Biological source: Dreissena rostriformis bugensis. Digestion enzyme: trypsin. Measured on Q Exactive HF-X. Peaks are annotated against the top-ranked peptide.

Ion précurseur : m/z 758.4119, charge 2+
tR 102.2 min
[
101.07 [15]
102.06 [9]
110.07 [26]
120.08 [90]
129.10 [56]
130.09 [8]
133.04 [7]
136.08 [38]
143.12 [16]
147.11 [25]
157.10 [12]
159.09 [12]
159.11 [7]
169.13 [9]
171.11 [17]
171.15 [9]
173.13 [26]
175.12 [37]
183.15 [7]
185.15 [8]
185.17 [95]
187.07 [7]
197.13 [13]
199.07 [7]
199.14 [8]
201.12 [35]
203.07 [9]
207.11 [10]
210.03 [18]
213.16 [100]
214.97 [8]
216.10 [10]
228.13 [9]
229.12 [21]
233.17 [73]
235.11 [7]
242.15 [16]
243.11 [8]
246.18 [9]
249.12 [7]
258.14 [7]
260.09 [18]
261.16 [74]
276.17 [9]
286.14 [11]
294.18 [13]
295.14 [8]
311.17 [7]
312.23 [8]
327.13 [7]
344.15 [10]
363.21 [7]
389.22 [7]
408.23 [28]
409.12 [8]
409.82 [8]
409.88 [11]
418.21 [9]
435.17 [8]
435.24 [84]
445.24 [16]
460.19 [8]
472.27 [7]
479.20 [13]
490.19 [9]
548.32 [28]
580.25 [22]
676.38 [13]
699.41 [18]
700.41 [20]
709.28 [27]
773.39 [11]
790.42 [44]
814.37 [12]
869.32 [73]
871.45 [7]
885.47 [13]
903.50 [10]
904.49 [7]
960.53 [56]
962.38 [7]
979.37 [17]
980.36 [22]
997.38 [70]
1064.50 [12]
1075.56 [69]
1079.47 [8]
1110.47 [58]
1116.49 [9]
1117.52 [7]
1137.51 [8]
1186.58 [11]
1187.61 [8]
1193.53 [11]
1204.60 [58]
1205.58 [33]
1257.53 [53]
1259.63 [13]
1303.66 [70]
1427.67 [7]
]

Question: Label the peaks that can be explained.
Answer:
| m/z | ion |
|---|---|
| 175.12 | y1 |
| 435.24 | y3 |
| 548.32 | y4 |
| 676.38 | y5 |
| 790.42 | y6 |
| 903.50 | y7 |
| 960.53 | y8 |
| 1075.56 | y9 |
| 1204.60 | y10 |
| 1303.66 | y11 |
| 213.16 | b2 |
| 312.23 | b3 |
| 418.21 | y3-NH3 |
| 773.39 | y6-NH3 |
| 1186.58 | y10-H2O |
| 185.17 | a2 |
| 286.14 | internal-DGL |
| 344.15 | internal-VED |
| 101.07 | imm(Q) |
| 102.06 | imm(E) |
| 136.08 | imm(Y) |

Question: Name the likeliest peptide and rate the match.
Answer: LVVEDGLNQLPYR, high

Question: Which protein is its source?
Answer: Uracil phosphoribosyltransferase homolog (DPMN_042039, A0A9D4HYE7, Dreissena polymorpha), residues 60 to 72; the same sequence is also encoded elsewhere (other genes: 1).